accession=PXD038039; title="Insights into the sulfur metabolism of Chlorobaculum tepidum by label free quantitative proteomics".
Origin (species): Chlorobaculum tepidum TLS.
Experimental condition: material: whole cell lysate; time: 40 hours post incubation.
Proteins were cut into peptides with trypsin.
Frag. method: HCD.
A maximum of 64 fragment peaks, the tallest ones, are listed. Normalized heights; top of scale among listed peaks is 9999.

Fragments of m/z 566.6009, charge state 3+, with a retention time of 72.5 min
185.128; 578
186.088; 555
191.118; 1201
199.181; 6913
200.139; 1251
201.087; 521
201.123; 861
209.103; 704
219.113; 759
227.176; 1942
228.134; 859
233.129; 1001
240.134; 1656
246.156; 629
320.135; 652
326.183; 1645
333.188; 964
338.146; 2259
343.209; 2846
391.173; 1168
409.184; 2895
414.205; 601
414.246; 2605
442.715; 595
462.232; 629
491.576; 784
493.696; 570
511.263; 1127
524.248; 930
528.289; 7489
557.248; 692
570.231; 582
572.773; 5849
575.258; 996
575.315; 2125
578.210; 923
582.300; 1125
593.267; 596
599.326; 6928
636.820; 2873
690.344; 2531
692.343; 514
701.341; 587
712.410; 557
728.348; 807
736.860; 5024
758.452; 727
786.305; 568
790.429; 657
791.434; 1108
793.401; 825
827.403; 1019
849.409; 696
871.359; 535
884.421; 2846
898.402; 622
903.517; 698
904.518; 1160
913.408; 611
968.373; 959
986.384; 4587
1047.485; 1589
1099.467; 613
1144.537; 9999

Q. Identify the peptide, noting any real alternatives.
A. EAHAPSYDDLANAPAR 0.99

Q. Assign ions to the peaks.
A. b2 = 201.087; int. APA = 240.134; y2 = 246.156; b3-18 = 320.135; y3-17 = 326.183; b3 = 338.146; y3 = 343.209; b4-18 = 391.173; b4 = 409.184; y4 = 414.246; b9^2 = 493.696; y5-17 = 511.263; y5 = 528.289; b6-18 = 575.258; int. PSYDD = 578.210; y6-17 = 582.300; b6 = 593.267; y6 = 599.326; y7 = 712.410; b8 = 871.359; b9-18 = 968.373; b9 = 986.384; b10 = 1099.467

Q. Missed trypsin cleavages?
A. No, none.

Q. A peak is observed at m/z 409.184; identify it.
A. The ion at m/z 409.184 is b4, corresponding to the first 4 residues (EAHA), charge 1+.